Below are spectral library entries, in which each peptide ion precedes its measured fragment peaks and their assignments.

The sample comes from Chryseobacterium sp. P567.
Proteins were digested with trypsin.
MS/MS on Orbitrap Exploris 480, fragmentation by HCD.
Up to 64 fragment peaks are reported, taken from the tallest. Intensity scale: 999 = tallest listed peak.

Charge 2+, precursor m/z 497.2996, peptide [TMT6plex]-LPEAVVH
110.07	828	imm. H
111.07	15	?
112.09	20	?
115.09	13	?
116.07	15	?
120.08	46	?
136.08	39	?
156.08	999	y1
158.09	35	?
166.06	17	?
175.12	79	?
176.16	18	?
202.08	95	?
221.10	32	?
223.15	29	?
227.10	24	internal-PE
229.13	30	?
230.17	143	intact tag
237.13	48	y2-H2O
243.13	18	?
249.10	22	?
251.15	23	?
255.14	150	y2
298.14	58	internal-PEA
315.26	94	a1
343.25	307	b1
345.20	66	?
362.22	30	?
369.21	28	?
376.28	25	?
377.20	15	?
393.22	30	?
394.23	34	?
397.21	52	internal-PEAV
404.22	14	?
404.72	14	?
445.26	27	?
446.26	28	?
473.26	126	?
474.26	126	?
522.27	48	?
523.27	55	?
541.35	19	a3
558.35	29	?
559.35	31	?
569.35	187	b3
586.34	56	?
587.34	86	?
604.37	20	?
612.39	67	a4
635.35	43	?
636.35	78	?
640.39	597	b4
651.34	20	y6
687.41	20	?
688.41	21	?
711.46	116	a5
714.40	40	?
715.40	75	?
739.45	450	b5
773.41	35	?
774.41	45	?
810.53	31	a6
838.52	117	b6
Certainty: 90%

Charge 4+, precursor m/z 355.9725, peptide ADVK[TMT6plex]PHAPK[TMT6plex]
110.07	197	imm. H
115.09	65	?
120.08	67	?
141.07	222	?
156.08	19	?
157.13	51	?
159.08	117	a2
161.09	48	?
162.10	21	?
166.06	101	?
181.11	56	?
187.07	111	b2
187.11	86	?
189.09	23	?
202.08	89	?
207.11	60	?
207.12	162	?
209.10	130	?
221.13	34	?
229.17	23	?
230.17	564	intact tag
235.12	432	?
237.17	116	y2²⁺
257.17	24	?
274.70	30	?
275.19	22	?
287.69	59	?
296.69	119	?
305.70	19	?
306.16	64	internal-PHA
313.24	53	?
330.27	75	?
332.21	25	?
332.23	94	?
341.22	81	y4²⁺
346.20	28	?
346.23	34	?
367.75	24	?
376.28	361	y1
381.75	42	?
386.26	285	?
389.74	187	y5²⁺
403.74	62	?
408.27	28	?
412.27	27	y7³⁺
425.26	56	?
439.26	33	b6²⁺
450.61	39	y8³⁺
455.32	139	y2-H2O
457.33	145	?
463.31	35	?
472.33	28	?
473.33	999	y2
477.32	44	?
485.33	38	?
522.29	19	?
523.34	101	?
526.35	26	y3-H2O
544.37	328	y3
572.36	197	internal-DVK[TMT6plex]
610.38	37	?
643.40	22	b4
681.42	39	y4
778.48	26	y5
Certainty: 99%

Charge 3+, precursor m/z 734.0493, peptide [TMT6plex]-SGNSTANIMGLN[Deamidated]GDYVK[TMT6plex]
110.07	209	?
120.08	101	?
136.08	285	imm. Y
143.12	82	internal-GL-CO
171.11	47	internal-GL
177.10	65	?
186.09	78	internal-AN
189.07	43	internal-MG
200.14	70	?
202.08	168	?
230.17	333	intact tag
248.18	121	?
283.14	33	?
286.14	37	internal-GLN[Deamidated]
288.08	53	internal-N[Deamidated]GD
302.15	38	internal-IMG
311.14	36	?
315.67	32	?
320.67	72	?
329.67	112	?
365.19	169	?
376.28	909	y1
417.18	39	internal-MGLN[Deamidated]
431.22	74	?
475.34	432	y2
487.76	191	?
489.36	92	?
507.32	165	?
557.29	38	b4-H2O
573.28	32	?
575.30	105	b4
578.31	91	?
621.36	65	?
623.30	32	?
623.80	38	?
632.32	39	?
638.41	382	y3
648.35	40	a5
649.35	97	?
652.42	88	?
654.38	166	?
658.34	86	b5-H2O
670.45	65	?
676.35	208	b5
702.37	31	?
719.39	45	a6
725.84	108	?
747.38	292	b6
753.43	90	y4
791.44	56	?
792.45	84	y5-H2O
810.45	316	y5
833.43	71	a7
861.42	999	b7
897.45	37	?
925.48	276	y6
946.52	87	a8
974.51	253	b8
1038.57	34	y7
1077.57	35	y8-H2O
1095.59	166	y8
1105.55	92	b9
1162.57	100	b10
1226.63	72	y9
Certainty: 99%

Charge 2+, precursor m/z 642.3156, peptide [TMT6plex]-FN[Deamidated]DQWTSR
110.07	258	?
120.08	52	imm. F
136.08	98	?
158.09	77	y1-NH3
159.09	275	imm. W
173.15	75	?
175.12	325	y1
175.16	54	?
186.15	57	?
188.16	101	?
202.08	853	?
230.17	999	intact tag
232.14	52	?
244.09	52	internal-DQ
245.12	100	y2-NH3
248.18	88	?
262.15	66	y2
343.25	65	?
344.21	101	?
346.17	49	y3-NH3
349.24	108	a1
365.24	49	?
376.27	187	?
377.24	169	b1
393.23	69	?
395.25	182	?
420.28	69	?
430.31	65	?
457.30	156	?
458.30	195	?
492.26	592	b2
555.35	58	?
571.36	120	?
607.29	456	b3
609.35	68	?
609.85	75	?
610.35	340	?
614.39	242	?
620.30	78	?
633.30	144	parent-H2O²⁺
659.32	68	y5-H2O
660.31	97	y5-NH3
677.34	565	y5
677.44	49	?
707.35	48	a4
735.35	266	b4
792.36	631	y6
818.34	58	?
861.38	50	?
893.43	130	?
907.39	345	y7
921.43	103	b5
1022.47	54	b6
1054.46	84	?
1109.49	81	?
1111.48	78	?
1125.65	84	?
1126.64	110	?
1127.48	188	?
1127.63	93	?
1128.64	178	?
1129.49	269	?
1129.65	178	?
1164.57	67	?
Certainty: 99%

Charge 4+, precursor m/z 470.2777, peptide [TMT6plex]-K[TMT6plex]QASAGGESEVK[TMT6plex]
110.07	211	?
175.12	57	?
183.11	37	?
189.09	40	?
199.07	27	?
202.08	353	?
217.08	45	?
229.17	29	?
230.17	263	intact tag
248.18	49	?
258.16	28	?
272.15	72	?
272.21	51	?
300.20	366	?
301.21	420	?
305.70	28	?
328.11	24	?
341.19	27	?
358.23	23	?
371.28	244	?
372.28	256	?
372.31	22	?
376.28	580	y1
385.26	36	?
386.26	39	?
393.76	26	b3²⁺
399.27	999	?
406.75	136	?
413.21	24	?
423.28	31	?
426.21	26	?
426.24	70	?
437.28	78	b4²⁺
438.25	44	?
438.74	108	?
442.31	27	?
452.22	26	?
458.80	40	?
464.61	28	?
472.32	40	?
472.80	94	b5²⁺
475.34	293	y2
484.33	38	?
501.31	150	b6²⁺
511.28	25	?
515.82	26	?
529.82	247	b7²⁺
580.34	161	?
586.38	37	y3-H2O
594.34	345	b8²⁺
604.39	43	y3
610.39	52	?
623.86	45	?
628.35	28	?
628.85	142	b9-H2O²⁺
637.86	142	b9²⁺
640.40	23	?
668.39	30	?
679.38	26	?
688.38	49	?
689.34	28	?
693.38	35	b10-H2O²⁺
702.38	71	b10²⁺
1164.42	29	?
Certainty: 99%

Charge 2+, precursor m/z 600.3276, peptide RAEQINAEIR
110.07	28	?
112.09	99	imm. R-NH3
115.09	74	?
116.07	63	?
140.08	32	?
141.10	37	?
156.11	66	?
157.11	127	y1-H2O
158.09	149	y1-NH3
168.11	38	?
169.10	45	?
175.12	694	y1
183.12	110	?
186.09	36	internal-NA
201.09	34	internal-AE
202.08	501	?
211.12	76	b2-NH3
228.15	29	b2
230.17	30	?
253.17	23	?
271.18	162	y2-NH3
288.20	988	y2
299.67	34	b5²⁺
312.17	35	?
329.19	45	a3
340.16	53	b3-NH3
356.69	97	b6²⁺
357.19	143	b3
382.21	27	?
392.21	79	b7²⁺
440.22	24	?
468.22	61	b4-NH3
485.25	142	b4
488.28	44	y4
553.31	29	?
570.34	85	a5
570.80	44	?
582.81	29	?
585.30	51	y5-NH3
591.32	57	parent-H2O²⁺
591.82	999	parent-NH3²⁺
598.33	117	b5
602.33	84	y5
667.35	25	?
695.35	82	b6-NH3
712.37	164	b6
715.41	89	y6
738.39	59	?
755.42	161	a7
766.38	73	b7-NH3
783.41	214	b7
826.44	39	y7-NH3
843.47	163	y7
867.43	127	?
884.46	415	a8
895.43	244	b8-NH3
912.45	942	b8
972.51	191	y8
997.54	100	a9
1025.54	116	b9
1043.55	280	y9
1053.53	52	?
1140.60	111	?
1164.34	25	?
Certainty: 99%